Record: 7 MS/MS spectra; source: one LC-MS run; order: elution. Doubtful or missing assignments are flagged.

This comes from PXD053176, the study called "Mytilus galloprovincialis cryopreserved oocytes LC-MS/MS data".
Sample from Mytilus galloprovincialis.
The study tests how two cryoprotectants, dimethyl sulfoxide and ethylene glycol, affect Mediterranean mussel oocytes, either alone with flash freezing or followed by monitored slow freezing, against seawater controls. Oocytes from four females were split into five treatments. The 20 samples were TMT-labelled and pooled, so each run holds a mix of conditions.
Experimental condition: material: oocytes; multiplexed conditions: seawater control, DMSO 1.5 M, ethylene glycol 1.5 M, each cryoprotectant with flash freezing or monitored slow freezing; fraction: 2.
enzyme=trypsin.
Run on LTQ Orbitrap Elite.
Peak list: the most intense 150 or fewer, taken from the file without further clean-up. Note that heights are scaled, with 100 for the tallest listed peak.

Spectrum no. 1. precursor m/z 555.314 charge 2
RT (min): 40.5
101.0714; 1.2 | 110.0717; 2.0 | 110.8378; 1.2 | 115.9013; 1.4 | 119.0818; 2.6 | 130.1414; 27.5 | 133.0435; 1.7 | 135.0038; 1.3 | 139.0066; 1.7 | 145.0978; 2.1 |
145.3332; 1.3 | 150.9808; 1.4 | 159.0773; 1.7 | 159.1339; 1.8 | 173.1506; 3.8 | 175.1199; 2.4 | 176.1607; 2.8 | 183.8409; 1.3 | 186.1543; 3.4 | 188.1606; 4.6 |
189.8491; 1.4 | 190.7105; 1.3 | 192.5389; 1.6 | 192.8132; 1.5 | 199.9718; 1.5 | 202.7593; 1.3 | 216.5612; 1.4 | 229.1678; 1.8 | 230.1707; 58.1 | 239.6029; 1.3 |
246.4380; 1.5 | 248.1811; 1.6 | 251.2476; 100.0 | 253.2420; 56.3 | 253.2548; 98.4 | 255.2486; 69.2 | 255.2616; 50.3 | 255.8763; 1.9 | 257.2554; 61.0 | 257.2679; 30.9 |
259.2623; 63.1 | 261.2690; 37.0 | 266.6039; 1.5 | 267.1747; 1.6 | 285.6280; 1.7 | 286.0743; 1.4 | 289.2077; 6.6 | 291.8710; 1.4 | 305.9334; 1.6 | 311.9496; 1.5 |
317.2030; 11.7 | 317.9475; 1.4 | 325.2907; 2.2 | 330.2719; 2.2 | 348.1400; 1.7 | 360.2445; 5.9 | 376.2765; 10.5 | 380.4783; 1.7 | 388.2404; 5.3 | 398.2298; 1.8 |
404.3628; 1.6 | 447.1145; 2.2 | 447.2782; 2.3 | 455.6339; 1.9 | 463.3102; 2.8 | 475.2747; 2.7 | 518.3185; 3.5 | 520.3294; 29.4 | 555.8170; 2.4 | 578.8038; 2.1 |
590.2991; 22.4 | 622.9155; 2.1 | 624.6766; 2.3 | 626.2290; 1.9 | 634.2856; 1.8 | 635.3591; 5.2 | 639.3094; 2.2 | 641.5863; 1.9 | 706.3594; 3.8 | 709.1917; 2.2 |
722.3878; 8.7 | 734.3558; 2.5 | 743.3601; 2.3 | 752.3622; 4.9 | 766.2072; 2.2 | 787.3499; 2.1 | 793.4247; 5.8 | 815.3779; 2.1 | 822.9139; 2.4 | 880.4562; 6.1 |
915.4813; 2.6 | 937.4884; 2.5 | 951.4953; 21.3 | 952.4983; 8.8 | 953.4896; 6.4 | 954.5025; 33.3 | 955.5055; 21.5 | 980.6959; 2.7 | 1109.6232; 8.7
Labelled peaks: y1 = 376.28; y2 = 463.31; y3 = 520.33; y4 = 635.36; y5 = 722.39; y6 = 793.42; b1 = 317.20; b2 = 388.24; b3 = 475.27; b4 = 590.30; b6 = 734.36; a1 = 289.21; a2 = 360.24; a3 = 447.28; a6 = 706.36; prec = 1109.62; intact tag = 230.17; tag reporter = 130.14
Candidate: (tmt)-SASDGSK(tmt), probability 0.75

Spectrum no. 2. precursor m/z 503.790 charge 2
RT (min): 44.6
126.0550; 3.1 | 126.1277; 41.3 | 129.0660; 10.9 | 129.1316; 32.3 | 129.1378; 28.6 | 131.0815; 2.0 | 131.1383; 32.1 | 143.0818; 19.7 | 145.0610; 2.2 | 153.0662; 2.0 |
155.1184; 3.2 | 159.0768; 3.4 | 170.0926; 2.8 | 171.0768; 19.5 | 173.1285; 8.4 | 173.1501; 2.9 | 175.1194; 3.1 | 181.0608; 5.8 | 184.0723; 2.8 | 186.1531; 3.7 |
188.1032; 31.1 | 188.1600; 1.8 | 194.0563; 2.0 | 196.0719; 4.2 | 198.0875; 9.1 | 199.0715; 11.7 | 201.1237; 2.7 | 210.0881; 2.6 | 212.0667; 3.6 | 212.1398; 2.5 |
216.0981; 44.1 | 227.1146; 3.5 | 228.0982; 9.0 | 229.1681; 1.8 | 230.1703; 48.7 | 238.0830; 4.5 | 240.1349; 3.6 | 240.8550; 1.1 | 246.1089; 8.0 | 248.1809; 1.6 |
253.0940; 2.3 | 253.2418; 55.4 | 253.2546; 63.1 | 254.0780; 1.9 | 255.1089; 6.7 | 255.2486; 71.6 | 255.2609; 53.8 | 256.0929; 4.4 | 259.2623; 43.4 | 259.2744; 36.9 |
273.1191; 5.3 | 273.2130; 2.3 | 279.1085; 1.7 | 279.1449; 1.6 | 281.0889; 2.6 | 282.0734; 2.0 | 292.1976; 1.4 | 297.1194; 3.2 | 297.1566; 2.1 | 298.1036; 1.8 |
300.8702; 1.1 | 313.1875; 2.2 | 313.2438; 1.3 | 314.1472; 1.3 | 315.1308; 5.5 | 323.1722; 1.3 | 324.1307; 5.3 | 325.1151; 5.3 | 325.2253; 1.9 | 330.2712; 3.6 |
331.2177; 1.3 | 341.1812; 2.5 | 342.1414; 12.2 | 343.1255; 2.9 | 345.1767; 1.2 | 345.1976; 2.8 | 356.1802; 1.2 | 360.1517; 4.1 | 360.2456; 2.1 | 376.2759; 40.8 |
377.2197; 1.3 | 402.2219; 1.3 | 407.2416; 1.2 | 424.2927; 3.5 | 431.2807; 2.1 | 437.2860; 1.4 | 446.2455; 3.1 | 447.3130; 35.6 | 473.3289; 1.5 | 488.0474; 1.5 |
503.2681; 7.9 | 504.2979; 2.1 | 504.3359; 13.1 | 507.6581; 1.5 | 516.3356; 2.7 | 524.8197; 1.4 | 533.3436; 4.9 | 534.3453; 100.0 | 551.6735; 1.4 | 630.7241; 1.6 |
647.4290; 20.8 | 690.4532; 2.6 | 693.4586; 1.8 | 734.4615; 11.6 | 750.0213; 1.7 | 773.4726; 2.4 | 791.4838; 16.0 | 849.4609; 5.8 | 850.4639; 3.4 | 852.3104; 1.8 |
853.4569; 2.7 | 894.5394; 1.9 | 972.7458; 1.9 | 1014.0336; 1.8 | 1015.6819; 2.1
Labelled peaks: y1 = 376.28; y2 = 447.31; y3 = 534.35; y4 = 647.43; y5 = 734.46; y6 = 791.48; b2 = 216.10; b3 = 273.12; b4 = 360.15; y3-H2O = 516.34; y6-H2O = 773.47; b2-H2O = 198.09; b2-NH3 = 199.07; b3-H2O = 255.11; b3-NH3 = 256.09; b4-H2O = 342.14; b4-NH3 = 343.13; a2 = 188.10; int(TGS-H2O) = 228.10; int(TGS) = 246.11; int(GSIS) = 345.18; intact tag = 230.17; tag reporter = 126.13; tag reporter = 129.13; tag reporter = 129.14; tag reporter = 131.14
Candidate: NTGSISAK(tmt), probability 0.99

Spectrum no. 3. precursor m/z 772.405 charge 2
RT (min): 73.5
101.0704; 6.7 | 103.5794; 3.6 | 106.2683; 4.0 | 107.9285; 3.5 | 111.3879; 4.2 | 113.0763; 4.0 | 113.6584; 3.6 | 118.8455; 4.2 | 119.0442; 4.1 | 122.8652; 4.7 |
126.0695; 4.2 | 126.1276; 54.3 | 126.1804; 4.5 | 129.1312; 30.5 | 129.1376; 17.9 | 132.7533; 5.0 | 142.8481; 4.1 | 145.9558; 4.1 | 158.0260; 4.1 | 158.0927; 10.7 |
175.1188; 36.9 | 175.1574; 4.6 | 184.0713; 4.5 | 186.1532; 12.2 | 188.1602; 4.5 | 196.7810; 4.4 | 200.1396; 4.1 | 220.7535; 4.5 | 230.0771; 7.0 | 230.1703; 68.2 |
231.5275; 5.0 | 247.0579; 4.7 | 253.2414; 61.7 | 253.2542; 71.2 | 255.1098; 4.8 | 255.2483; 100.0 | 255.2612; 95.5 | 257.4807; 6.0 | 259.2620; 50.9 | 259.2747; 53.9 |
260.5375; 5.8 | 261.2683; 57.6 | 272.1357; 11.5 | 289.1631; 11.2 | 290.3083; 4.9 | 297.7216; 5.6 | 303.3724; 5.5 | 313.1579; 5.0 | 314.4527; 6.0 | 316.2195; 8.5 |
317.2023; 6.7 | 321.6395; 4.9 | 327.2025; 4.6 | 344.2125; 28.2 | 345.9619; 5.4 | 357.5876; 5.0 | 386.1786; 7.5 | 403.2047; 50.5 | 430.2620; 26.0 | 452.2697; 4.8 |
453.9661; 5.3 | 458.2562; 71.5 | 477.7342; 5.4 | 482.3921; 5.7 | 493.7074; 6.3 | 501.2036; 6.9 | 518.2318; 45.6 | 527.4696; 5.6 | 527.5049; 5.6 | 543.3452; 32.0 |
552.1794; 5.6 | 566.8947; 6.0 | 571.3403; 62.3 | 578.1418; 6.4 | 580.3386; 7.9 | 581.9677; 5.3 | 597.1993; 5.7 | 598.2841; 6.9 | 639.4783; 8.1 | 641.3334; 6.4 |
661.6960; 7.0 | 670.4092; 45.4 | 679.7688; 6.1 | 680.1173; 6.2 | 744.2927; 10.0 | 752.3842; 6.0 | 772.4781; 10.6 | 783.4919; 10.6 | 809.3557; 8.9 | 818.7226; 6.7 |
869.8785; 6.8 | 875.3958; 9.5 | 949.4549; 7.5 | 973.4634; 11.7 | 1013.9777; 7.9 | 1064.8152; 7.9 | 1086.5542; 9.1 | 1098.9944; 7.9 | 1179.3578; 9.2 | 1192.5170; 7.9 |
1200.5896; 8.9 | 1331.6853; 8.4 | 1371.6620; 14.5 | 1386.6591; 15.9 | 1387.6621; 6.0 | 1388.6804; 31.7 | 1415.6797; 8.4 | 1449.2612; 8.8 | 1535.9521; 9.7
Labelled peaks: y1 = 175.12; y2 = 289.16; y3 = 403.20; y4 = 518.23; y8 = 973.46; y9 = 1086.55; y10 = 1200.59; b1 = 344.21; b2 = 458.26; b3 = 571.34; b4 = 670.41; b5 = 783.49; y1-NH3 = 158.09; y2-NH3 = 272.14; y3-NH3 = 386.18; y4-NH3 = 501.20; y6-NH3 = 744.29; a1 = 316.22; a2 = 430.26; a3 = 543.35; int(NIV) = 327.20; imm Q = 101.07; intact tag = 230.17; tag reporter = 126.13; tag reporter = 129.13; tag reporter = 129.14
Candidate: (tmt)-NNIVIQN(deam)DNNR, probability 0.99

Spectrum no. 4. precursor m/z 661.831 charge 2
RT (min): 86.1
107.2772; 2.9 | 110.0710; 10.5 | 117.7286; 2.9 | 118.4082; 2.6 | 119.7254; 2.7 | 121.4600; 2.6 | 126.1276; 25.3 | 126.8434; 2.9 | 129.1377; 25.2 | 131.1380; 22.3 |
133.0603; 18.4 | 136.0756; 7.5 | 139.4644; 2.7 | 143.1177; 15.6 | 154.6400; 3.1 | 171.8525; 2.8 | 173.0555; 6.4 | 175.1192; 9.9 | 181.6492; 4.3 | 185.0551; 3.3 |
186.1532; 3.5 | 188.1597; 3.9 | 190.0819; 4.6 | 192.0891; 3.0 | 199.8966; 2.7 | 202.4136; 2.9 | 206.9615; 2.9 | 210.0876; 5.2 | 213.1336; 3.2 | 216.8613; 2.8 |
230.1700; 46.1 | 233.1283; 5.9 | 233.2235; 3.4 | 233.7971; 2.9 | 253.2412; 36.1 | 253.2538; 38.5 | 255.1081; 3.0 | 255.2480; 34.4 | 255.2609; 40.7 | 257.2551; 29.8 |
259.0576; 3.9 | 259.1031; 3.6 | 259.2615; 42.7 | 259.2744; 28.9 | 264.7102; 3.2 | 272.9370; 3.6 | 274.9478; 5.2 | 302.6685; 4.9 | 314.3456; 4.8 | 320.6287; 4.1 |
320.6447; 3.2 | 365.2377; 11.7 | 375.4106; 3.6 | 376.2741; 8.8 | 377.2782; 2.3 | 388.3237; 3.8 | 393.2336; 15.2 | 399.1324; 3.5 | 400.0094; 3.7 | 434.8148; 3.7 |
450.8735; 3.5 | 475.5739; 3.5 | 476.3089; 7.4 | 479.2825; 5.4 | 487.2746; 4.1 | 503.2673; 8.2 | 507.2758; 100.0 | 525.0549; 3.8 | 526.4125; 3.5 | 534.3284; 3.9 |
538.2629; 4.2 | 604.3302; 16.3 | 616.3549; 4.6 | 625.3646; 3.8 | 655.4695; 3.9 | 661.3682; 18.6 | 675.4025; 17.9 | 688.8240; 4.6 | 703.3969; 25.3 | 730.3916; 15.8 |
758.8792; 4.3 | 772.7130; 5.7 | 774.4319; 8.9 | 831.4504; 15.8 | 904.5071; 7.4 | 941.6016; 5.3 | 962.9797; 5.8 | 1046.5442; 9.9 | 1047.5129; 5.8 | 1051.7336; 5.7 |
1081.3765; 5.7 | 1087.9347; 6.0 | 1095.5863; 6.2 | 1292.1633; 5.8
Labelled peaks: y1 = 133.06; y2 = 190.08; b1 = 393.23; b2 = 507.28; b3 = 604.33; b4 = 703.40; b5 = 774.43; b6 = 831.45; b8 = 1046.54; y2-NH3 = 173.06; y3-H2O = 259.10; a1 = 365.24; a2 = 479.28; a4 = 675.40; imm Y = 136.08; intact tag = 230.17; tag reporter = 126.13; tag reporter = 129.14; tag reporter = 131.14
Candidate: (tmt)-YNPVAGTNSGN, probability 0.99

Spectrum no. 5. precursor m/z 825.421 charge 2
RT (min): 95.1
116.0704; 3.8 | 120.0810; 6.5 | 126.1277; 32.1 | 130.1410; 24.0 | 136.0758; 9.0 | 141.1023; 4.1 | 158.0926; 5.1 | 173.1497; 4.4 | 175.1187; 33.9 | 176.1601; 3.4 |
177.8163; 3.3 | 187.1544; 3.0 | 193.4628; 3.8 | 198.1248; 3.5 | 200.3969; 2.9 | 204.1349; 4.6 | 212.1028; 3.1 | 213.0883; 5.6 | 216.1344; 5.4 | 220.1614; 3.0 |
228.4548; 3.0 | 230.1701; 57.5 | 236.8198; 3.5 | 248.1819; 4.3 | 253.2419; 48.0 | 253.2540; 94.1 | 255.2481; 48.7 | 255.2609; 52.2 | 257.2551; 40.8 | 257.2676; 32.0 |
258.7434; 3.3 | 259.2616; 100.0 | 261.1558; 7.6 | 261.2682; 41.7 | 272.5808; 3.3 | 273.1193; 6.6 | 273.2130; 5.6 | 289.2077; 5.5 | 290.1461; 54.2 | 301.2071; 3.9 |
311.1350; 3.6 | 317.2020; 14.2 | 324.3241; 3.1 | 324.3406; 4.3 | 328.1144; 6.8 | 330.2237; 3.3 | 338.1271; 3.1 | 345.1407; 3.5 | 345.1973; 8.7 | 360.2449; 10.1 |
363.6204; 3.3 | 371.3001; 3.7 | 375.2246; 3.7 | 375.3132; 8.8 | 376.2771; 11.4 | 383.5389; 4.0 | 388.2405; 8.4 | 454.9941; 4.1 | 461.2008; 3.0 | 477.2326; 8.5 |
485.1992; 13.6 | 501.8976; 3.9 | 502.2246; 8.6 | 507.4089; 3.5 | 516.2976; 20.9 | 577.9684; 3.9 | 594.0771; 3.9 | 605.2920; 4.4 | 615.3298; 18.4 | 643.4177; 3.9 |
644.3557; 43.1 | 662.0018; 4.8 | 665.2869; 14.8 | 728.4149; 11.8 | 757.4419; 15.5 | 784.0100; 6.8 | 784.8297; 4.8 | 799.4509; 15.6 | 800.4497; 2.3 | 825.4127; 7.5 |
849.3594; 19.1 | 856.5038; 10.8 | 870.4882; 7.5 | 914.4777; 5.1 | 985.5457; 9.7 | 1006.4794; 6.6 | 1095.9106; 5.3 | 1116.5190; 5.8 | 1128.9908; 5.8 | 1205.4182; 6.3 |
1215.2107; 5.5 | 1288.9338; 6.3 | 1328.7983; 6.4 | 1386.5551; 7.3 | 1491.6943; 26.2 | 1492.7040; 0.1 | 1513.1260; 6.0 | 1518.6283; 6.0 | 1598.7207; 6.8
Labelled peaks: y1 = 175.12; y2 = 290.15; y4 = 502.22; y5 = 665.29; y8 = 1006.48; b1 = 317.20; b2 = 388.24; b3 = 516.30; b4 = 644.36; b5 = 757.44; b6 = 856.50; b7 = 985.55; y1-NH3 = 158.09; y2-NH3 = 273.12; y4-NH3 = 485.20; y9-H2O = 1116.52; a1 = 289.21; a2 = 360.24; int(PDD) = 328.11; imm Y = 136.08; intact tag = 230.17; tag reporter = 126.13; tag reporter = 130.14
Candidate: (tmt)-SAQQLVEYPDDR, probability 0.99

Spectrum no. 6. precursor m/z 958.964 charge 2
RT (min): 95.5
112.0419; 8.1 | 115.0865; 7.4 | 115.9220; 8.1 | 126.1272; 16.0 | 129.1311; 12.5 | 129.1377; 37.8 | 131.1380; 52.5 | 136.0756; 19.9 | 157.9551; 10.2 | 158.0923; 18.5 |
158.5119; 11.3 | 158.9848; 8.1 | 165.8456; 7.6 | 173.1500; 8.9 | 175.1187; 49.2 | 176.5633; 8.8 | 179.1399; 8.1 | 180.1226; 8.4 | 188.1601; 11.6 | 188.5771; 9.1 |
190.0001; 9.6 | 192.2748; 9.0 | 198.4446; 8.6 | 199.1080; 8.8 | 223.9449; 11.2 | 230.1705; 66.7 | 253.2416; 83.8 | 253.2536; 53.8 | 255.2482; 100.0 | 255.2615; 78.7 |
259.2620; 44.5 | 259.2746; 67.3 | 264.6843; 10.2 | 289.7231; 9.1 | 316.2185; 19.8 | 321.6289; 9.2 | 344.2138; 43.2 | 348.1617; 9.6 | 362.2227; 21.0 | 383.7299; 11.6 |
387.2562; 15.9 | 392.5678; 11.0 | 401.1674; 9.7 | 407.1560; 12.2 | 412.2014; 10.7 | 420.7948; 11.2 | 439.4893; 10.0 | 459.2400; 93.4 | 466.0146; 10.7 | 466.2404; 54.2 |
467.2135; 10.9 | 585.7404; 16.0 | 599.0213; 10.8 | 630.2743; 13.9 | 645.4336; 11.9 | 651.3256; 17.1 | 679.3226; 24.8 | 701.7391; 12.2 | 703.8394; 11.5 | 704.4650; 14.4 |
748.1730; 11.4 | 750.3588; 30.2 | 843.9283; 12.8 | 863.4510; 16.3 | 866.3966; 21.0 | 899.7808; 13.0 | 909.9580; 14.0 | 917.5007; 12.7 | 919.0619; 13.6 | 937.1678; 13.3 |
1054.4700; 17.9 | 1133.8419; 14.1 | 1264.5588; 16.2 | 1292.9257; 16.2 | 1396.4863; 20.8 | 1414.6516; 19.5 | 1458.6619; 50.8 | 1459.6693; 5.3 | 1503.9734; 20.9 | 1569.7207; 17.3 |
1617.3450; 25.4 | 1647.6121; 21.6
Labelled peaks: y1 = 175.12; y3 = 466.24; y7 = 866.40; y9 = 1054.47; b1 = 344.21; b2 = 459.24; b4 = 679.32; b5 = 750.36; b6 = 863.45; y1-NH3 = 158.09; a1 = 316.22; a4 = 651.33; int(PTSD) = 401.17; int(DQY) = 407.16; imm Y = 136.08; intact tag = 230.17; tag reporter = 126.13; tag reporter = 129.13; tag reporter = 129.14; tag reporter = 131.14
Candidate: (tmt)-NN(deam)GYAISTPTSDQYR, probability 0.99

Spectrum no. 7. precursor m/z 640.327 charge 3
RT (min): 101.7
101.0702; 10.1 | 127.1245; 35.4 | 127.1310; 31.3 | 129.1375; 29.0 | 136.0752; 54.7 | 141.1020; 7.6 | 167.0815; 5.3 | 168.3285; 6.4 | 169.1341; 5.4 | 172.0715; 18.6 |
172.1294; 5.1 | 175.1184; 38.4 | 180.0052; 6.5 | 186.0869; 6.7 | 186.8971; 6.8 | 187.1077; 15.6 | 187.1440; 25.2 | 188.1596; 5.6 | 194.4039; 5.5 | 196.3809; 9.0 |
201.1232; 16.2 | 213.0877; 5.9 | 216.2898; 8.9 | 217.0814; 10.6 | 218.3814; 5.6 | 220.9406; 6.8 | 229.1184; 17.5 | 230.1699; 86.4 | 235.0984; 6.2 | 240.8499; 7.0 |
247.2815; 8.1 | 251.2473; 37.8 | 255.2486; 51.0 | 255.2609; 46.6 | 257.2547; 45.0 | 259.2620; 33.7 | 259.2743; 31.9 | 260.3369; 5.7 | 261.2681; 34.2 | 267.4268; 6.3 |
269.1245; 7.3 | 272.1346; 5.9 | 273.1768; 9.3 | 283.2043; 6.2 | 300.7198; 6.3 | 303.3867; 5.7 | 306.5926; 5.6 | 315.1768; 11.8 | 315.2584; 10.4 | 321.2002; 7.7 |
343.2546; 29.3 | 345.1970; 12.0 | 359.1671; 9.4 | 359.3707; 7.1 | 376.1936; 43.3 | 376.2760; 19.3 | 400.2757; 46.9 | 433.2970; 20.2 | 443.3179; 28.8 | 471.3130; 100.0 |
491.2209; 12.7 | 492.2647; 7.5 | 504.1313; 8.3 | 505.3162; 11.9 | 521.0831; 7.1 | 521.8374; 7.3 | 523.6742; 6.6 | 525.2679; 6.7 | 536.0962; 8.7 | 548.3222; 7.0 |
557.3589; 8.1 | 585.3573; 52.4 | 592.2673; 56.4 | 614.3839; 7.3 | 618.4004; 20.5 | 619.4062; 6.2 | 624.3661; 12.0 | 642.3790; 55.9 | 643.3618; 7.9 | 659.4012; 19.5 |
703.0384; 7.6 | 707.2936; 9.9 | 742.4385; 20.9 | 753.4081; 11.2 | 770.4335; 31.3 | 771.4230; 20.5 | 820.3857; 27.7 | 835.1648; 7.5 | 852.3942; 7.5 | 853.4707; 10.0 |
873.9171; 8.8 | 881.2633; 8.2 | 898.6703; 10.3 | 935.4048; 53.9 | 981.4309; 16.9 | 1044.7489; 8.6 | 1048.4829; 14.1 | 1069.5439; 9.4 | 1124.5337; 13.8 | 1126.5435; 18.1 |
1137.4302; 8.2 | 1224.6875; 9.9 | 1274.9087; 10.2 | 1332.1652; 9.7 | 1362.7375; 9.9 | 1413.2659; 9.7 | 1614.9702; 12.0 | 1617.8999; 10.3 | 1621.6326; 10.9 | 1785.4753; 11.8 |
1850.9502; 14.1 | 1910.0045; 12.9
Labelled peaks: y1 = 175.12; y3 = 376.19; y4 = 491.22; y5 = 592.27; y6 = 707.29; y7 = 820.39; y8 = 935.40; y9 = 1048.48; b1 = 343.25; b2 = 400.28; b3 = 471.31; b4 = 585.36; b5 = 642.38; b6 = 770.43; y2-NH3 = 272.13; y3-NH3 = 359.17; b5-H2O = 624.37; b6-NH3 = 753.41; b7-H2O = 853.47; a1 = 315.26; a3 = 443.32; a4 = 557.36; a5 = 614.38; a6 = 742.44; imm Q = 101.07; intact tag = 230.17; tag reporter = 127.12; tag reporter = 127.13; tag reporter = 129.14
Candidate: (tmt)-IGANGQTIDIDTN(deam)SNR, probability 0.99